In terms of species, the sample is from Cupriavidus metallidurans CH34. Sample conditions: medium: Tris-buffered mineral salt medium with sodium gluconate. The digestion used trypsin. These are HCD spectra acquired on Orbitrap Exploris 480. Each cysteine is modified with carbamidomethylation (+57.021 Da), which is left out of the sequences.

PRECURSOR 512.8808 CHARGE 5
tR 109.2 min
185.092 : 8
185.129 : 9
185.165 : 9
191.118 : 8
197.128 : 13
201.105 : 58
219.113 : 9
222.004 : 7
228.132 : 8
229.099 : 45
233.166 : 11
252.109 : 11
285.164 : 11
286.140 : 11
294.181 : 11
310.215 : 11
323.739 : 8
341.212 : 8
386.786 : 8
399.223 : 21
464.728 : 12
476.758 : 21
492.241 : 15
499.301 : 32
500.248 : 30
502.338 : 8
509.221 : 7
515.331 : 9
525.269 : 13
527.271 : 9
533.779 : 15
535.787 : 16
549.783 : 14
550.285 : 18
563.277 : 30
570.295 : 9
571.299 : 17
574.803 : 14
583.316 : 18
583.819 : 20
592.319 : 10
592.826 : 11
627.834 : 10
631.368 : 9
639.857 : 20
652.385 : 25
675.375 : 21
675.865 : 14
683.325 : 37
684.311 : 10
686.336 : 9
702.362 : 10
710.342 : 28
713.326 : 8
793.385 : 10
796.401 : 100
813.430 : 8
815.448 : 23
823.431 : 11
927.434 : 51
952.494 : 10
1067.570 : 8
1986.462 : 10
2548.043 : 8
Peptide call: RQLGDDKDAVLALVNHYHNLLR [99%]
Modifications: none
Formula: C112H182N36O33
Matched intensity: 42%
Source protein: PKHD-type hydroxylase Rmet_0838 (Rmet_0838, Q1LQ52)
Protein positions: 202-223
Precursor neutral mass: 2559.368 Da
Residues whose order the peaks leave open: R1-Q2, L3-D5, D6-K7, N19-R22
Labelled peaks: 191.12 (b3-NH3 2+); 285.16 (b2); 286.14 (internal LGD); 399.22 (internal DAVL); 464.73 (b8 2+); 476.76 (y7 2+); 500.25 (b9 2+); 515.33 (y4); 525.27 (y8-NH3 2+); 533.78 (y8 2+); 549.78 (b10 2+); 550.29 (b10 2+ isotope); 570.30 (b5); 574.80 (y9-NH3 2+); 583.32 (y9 2+); 583.82 (y9 2+ isotope); 639.86 (y10 2+); 652.39 (y5); 675.38 (y11 2+); 796.40 (b7-NH3); 813.43 (b7); 815.45 (y6); 952.49 (y7)